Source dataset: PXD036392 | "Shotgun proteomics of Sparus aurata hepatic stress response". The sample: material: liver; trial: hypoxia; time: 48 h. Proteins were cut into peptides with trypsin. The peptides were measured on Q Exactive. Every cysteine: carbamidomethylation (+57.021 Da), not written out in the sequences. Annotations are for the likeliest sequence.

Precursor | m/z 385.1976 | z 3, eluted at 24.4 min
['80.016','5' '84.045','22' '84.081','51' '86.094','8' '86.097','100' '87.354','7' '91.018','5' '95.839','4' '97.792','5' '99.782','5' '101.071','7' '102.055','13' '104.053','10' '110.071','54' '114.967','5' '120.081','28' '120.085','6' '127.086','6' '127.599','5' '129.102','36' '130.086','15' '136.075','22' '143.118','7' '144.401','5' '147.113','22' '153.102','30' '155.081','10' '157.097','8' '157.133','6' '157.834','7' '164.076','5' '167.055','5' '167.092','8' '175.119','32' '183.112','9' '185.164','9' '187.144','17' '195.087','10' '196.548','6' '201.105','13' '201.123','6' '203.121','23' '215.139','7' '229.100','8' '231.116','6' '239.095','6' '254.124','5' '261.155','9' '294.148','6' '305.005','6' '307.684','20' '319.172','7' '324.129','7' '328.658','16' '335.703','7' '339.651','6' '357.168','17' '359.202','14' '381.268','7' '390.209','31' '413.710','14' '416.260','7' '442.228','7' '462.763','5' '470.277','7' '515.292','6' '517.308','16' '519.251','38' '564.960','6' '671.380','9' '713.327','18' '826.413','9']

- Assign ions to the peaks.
  175.119 [y1+ +R], 319.172 [y3+ +SG], 390.209 [y4+ +A], 519.251 [y5+ +E], 328.658 [y6++ +H], 713.327 [y7+ +G], 357.168 [y7++], 826.413 [y8+ +L], 413.710 [y8++], 229.100 [b2+ +PM], 201.105 [a2+], 324.129 [internal GHE], 84.045 [imm E-H2O], 86.097 [imm L/I], 102.055 [imm E], 104.053 [imm M], 110.071 [imm H]

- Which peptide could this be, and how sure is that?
  PMVLGHEASGR 99%

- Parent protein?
  Sorbitol dehydrogenase (SORD, A0A671VAM2), residues 61 to 71.

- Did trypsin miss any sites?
  None present.